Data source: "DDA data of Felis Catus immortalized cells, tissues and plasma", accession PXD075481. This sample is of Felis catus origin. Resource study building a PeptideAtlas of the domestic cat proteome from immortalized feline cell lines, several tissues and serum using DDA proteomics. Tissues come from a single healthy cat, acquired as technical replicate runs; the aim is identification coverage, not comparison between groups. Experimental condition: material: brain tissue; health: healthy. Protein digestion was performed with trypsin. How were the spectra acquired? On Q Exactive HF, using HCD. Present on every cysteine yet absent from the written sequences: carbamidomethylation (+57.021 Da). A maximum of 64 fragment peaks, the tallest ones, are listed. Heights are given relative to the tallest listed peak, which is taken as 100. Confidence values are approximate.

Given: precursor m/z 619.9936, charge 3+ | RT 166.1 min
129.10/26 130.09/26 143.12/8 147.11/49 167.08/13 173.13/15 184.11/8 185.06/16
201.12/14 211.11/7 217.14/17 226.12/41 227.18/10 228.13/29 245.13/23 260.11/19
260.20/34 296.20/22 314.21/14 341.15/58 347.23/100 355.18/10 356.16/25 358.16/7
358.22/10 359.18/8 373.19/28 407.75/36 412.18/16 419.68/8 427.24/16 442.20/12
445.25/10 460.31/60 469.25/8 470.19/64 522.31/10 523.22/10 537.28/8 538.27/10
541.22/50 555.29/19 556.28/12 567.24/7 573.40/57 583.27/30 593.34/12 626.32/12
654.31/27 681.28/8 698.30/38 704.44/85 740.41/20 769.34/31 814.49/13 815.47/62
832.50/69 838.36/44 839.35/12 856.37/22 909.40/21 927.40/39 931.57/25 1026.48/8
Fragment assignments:
147.11: y1 +K
260.20: y2 +L
347.23: y3 +S
460.31: y4 +L
573.40: y5 +L
704.44: y6 +M
832.50: y7 +Q
931.57: y8 +V
412.18: b4
541.22: b5 +E
654.31: b6 +I
769.34: b7 +D
856.37: b8 +S
927.40: b9 +A
1026.48: b10 +V
129.10: y1-H2O
130.09: y1-NH3
814.49: y7-H2O
815.47: y7-NH3
407.75: y7-H2O++
523.22: b5-H2O
838.36: b8-H2O
839.35: b8-NH3
909.40: b9-H2O
626.32: a6
173.13: int. LS-CO
201.12: int. LS
217.14: int. ML-CO
226.12: int. PQ
227.18: int. LL
228.13: int. VQ
245.13: int. ML
260.11: int. QM
296.20: int. LLS-H2O
314.21: int. LLS
341.15: int. PQD
358.22: int. MLL
359.18: int. VQM
373.19: int. QML
445.25: int. MLLS
470.19: int. PQDE
583.27: int. PQDEI
698.30: int. PQDEID
ID: APQDEIDSAVQMLLSLK (99%)
Modified residues: none
Formula: C80H136N20O28S
Explained intensity: 85%
Cleavages seen: 13 of 16
Protein: Tryptophan--tRNA ligase, cytoplasmic (WARS1, A0ABI7XNA1)
Residues: 36-52
Observed mass: 1856.959 Da